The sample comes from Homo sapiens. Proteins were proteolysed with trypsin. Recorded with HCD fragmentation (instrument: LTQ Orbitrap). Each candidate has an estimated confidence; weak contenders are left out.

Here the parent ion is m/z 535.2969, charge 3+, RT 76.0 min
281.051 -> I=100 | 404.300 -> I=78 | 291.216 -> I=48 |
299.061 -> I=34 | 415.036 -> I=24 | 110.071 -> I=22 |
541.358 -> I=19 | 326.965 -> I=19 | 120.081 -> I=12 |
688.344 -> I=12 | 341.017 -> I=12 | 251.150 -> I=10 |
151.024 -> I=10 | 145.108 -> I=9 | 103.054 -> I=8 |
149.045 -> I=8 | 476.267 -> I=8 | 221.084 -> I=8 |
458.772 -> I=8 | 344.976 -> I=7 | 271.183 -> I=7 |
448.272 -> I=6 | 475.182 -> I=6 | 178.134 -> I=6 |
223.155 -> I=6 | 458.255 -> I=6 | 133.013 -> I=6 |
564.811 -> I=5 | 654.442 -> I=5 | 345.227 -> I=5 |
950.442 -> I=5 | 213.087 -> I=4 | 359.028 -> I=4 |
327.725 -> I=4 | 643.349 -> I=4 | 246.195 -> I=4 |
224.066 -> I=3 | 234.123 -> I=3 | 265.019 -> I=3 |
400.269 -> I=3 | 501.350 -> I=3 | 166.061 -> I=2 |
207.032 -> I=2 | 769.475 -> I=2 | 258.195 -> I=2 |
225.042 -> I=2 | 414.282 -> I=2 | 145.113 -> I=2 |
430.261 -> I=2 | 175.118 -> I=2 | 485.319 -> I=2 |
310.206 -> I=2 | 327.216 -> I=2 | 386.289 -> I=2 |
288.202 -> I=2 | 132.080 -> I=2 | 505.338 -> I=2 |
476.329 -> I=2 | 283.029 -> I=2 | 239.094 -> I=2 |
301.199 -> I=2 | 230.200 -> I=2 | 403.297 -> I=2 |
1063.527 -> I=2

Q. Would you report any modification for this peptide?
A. Yes, namely an iTRAQ 4-plex tag on the N-terminus and an iTRAQ 4-plex tag on K11.

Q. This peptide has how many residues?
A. 11 residues long.

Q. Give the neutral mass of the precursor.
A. It comes to 1602.869 Da, via (m/z − 1.00728) × 3.

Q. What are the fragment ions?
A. 291.216 [y1]; 404.300 [y2]; 541.358 [y3]; 271.183 [y3(2+)]; 654.442 [y4]; 327.725 [y4(2+)]; 769.475 [y5]; 458.772 [y6(2+)]; 564.811 [y8(2+)]; 258.195 [b1]; 345.227 [b2]; 476.267 [b3]; 688.344 [b5]; 950.442 [b7]; 1063.527 [b8]; 386.289 [y2-18]; 327.216 [b2-18]; 458.255 [b3-18]; 230.200 [a1]; 448.272 [a3]; 213.087 [int PD]; 223.155 [int LH-28]; 251.150 [int LH]; 475.182 [int PDFD]; 110.071 [immonium H]; 120.081 [immonium F]; 145.108 [tag ion]

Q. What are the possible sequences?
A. [iTRAQ4plex]-ISMPDFDLHLK[iTRAQ4plex], confident

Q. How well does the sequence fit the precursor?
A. m/z calculated: 535.2967. Resulting error: +0.3 ppm.